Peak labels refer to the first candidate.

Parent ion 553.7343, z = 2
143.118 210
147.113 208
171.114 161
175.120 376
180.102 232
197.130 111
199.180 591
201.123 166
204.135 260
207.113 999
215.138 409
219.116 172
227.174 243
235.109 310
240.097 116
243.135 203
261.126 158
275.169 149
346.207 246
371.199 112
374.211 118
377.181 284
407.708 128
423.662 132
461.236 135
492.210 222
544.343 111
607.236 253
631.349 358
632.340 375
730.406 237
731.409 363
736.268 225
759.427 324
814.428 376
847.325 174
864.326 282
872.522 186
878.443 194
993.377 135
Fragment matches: {"y1": 175.120, "y3": 377.181, "y4": 492.210, "y5": 607.236, "y6": 736.268, "y7": 864.326, "y8": 993.377, "b2": 243.135, "b3": 371.199, "y7-NH3": 847.325, "y7-H2O++": 423.662, "a2": 215.138}
Suggested sequence: IEQEDDSDR (confidence 99%)
Modified residues: none
Precursor error: +1.5 ppm
Explained intensity: 28%
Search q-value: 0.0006
Source protein: Semenogelin-1 (SEMG1, P04279)
Residues: 439-447
Species: Homo sapiens
Stretches of unproven order: S7-D8

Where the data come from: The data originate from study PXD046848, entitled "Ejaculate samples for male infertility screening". The sample derives from Homo sapiens. Sample conditions: material: spermatozoa; clinical group: healthy normozoospermic fertile. Digestion enzyme: trypsin. Measurements were performed with Q Exactive HF as the instrument.